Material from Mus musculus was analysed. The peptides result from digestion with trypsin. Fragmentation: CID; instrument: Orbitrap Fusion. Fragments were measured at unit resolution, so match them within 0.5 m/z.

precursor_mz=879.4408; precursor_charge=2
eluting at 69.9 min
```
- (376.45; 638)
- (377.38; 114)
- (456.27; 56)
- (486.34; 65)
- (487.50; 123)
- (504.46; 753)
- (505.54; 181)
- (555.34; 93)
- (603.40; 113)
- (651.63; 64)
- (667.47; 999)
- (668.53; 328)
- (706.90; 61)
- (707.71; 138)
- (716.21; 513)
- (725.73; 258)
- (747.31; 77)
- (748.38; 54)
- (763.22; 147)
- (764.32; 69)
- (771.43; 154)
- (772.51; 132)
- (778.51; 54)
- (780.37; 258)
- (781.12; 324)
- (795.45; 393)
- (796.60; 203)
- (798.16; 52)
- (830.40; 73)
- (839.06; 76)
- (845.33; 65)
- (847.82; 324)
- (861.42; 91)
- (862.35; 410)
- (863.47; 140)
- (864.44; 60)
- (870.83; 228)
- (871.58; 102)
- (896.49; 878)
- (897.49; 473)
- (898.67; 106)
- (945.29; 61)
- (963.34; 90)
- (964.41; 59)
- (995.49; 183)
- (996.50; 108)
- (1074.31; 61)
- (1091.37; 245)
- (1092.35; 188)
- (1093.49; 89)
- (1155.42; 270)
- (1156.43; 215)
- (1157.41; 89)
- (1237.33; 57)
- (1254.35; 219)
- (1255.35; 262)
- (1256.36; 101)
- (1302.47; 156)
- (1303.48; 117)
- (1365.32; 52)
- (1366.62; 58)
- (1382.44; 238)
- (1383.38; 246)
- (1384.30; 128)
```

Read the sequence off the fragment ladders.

Neutral mass 1756.867 Da (precursor m/z 879.4408, 2+).

y ladder from the C-terminus, baseline water + proton = 19.018:
y1 376.45: +357.43 = K(+229.16)
y2 504.46: +128.01 = Q
y3 667.47: +163.01 = Y
y4 795.45: +127.98 = Q
y5 896.49: +101.04 = T
y6 995.49: +99.00 = V
y7 1155.42: +159.93 = C(+57.02)
y8 1302.47: +147.05 = possibly F, or M(+15.99)
Step from the final y ion to the whole peptide (MH+): 455.40 = a gap of unknown composition

The b ladder begins at 1.007 (a proton) and is read from the N-terminus:
b ion 456.27: +455.26 = a gap of unknown composition
b ion 603.40: +147.13 = possibly F, or M(+15.99)
b ion 763.22: +159.82 = C(+57.02)
b ion 862.35: +99.13 = V
b ion 963.34: +100.99 = T
b ion 1091.37: +128.03 = Q
b ion 1254.35: +162.98 = Y
b ion 1382.44: +128.09 = Q
Subtract the last b ion from the whole peptide (MH+, less water): 357.42 = K(+229.16)

The steps fix (455.26 Da)(147.13 Da)C(cam)VTQYQK(tmt), where a mass stands for residues that they leave open.

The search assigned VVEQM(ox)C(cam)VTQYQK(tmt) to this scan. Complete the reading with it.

455.26 = VVEQ (calculated 455.238)
147.13 = M(ox) (calculated 147.035)
Its calculated mass is 1756.869 Da, and the precursor gives 1756.867.

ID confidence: confident, 99%
Ions assigned: 376.45 y1 +K(tmt), 504.46 y2 +Q, 667.47 y3 +Y, 795.45 y4 +Q, 896.49 y5 +T, 995.49 y6 +V, 1155.42 y7 +C(cam), 1302.47 y8 +M(ox), 716.21 y9++ +Q, 780.37 y10++ +E, 456.27 b4, 603.40 b5 +M(ox), 763.22 b6 +C(cam), 862.35 b7 +V, 963.34 b8 +T, 1091.37 b9 +Q, 1254.35 b10 +Y, 1382.44 b11 +Q, 486.34 y2-H2O, 778.51 y4-NH3, 706.90 y9-H2O++, 845.33 b7-NH3, 945.29 b8-H2O, 1074.31 b9-NH3, 1237.33 b10-NH3, 377.38 y1 isotope, 505.54 y2 isotope, 668.53 y3 isotope, 764.32 b6 isotope, 796.60 y4 isotope, 863.47 b7 isotope, 897.49 y5 isotope, 964.41 b8 isotope, 996.50 y6 isotope, 1092.35 b9 isotope, 1156.43 y7 isotope, 1303.48 y8 isotope, 1383.38 b11 isotope